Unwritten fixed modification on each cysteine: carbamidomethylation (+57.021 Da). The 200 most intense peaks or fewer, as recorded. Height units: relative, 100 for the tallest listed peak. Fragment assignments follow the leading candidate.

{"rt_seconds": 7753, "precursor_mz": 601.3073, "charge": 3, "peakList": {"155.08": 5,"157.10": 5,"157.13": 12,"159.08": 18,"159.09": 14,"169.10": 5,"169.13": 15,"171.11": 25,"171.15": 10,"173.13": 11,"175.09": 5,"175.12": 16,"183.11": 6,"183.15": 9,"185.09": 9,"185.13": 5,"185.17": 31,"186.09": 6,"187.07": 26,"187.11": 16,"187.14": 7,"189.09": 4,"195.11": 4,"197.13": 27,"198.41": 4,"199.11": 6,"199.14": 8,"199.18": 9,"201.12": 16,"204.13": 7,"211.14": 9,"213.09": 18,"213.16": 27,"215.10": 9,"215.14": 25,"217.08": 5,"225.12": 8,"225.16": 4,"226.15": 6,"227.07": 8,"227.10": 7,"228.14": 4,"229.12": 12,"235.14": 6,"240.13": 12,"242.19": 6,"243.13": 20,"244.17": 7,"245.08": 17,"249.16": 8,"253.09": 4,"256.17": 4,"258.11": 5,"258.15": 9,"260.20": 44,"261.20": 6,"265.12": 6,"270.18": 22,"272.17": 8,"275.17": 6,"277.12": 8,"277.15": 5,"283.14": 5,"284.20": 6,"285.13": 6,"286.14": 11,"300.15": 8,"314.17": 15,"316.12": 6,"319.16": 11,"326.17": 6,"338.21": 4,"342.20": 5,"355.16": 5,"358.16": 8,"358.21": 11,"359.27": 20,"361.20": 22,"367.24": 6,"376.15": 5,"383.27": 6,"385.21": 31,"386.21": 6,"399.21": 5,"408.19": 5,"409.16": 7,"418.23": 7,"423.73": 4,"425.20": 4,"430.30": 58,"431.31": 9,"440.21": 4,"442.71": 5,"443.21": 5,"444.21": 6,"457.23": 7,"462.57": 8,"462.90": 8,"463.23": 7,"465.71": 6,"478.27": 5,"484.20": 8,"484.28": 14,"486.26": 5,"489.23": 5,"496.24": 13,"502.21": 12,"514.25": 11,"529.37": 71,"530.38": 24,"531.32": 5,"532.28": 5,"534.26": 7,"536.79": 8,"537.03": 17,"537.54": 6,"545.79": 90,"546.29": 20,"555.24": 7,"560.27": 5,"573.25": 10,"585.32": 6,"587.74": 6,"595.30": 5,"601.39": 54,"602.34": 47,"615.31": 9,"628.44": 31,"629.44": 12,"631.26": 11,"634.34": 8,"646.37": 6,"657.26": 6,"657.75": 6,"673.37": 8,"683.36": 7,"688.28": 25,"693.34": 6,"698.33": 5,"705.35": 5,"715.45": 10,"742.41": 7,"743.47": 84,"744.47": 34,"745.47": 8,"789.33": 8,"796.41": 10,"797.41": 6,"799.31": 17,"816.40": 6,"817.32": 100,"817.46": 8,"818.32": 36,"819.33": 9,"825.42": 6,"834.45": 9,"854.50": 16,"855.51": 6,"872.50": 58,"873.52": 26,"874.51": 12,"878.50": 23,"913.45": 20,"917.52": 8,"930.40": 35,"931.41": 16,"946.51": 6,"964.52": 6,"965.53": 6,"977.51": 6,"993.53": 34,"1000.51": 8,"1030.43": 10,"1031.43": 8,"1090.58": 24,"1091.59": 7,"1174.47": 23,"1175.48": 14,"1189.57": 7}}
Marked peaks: 260.20 -> y2; 359.27 -> y3; 430.30 -> y4; 529.37 -> y5; 628.44 -> y6; 743.47 -> y7; 872.50 -> y8; 187.07 -> b2; 316.12 -> b3; 444.21 -> b4; 573.25 -> b5; 688.28 -> b6; 817.32 -> b7; 409.16 -> b7²⁺; 930.40 -> b8; 465.71 -> b8²⁺; 1174.47 -> b10; 587.74 -> b10²⁺; 242.19 -> y2-H2O; 854.50 -> y8-H2O; 555.24 -> b5-H2O; 799.31 -> b7-H2O; 159.08 -> a2; 789.33 -> a7; 595.30 -> p-H2O³⁺; 270.18 -> internal VVA; 284.20 -> internal AVL; 314.17 -> internal DVV; 358.16 -> internal DEL; 383.27 -> internal VAVL; 385.21 -> internal DVVA; 443.21 -> internal EDVV; 502.21 -> internal DEKE; 261.20 -> y2 M+1; 386.21 -> internal DVVA M+1; 431.31 -> y4 M+1; 530.38 -> y5 M+1; 629.44 -> y6 M+1; 744.47 -> y7 M+1; 745.47 -> y7 M+2; 818.32 -> b7 M+1; 819.33 -> b7 M+2; 931.41 -> b8 M+1; 1175.48 -> b10 M+1
What it could be: {"ADEKEDELEDVVAVLK": 0.99}
Modified residues: none
Chemical formula: C77H128N18O31
Theoretical neutral mass: 1800.8993 Da
Precursor mass error: +0.4 ppm
Protein match: Myo-inositol-1-phosphate synthase GAPDH-like domain-containing protein (aq_1763, O67641)
Residues: 113-128
Precursor neutral mass: 1800.900 Da
Specificity: one end was not made by the enzyme
Residues the ladder does not order: A1-D2, L15-K16

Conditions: The analysed material came from Aquifex aeolicus. Conditions of this sample: strain: VF5; material: cells; medium: SME mineral medium with thiosulfate under H2/CO2; time: late exponential phase; extract: total protein extract (5% SDS), S-Trap digestion. Peptides were produced with trypsin as the protease. MS instrument: Q Exactive | fragmentation: HCD.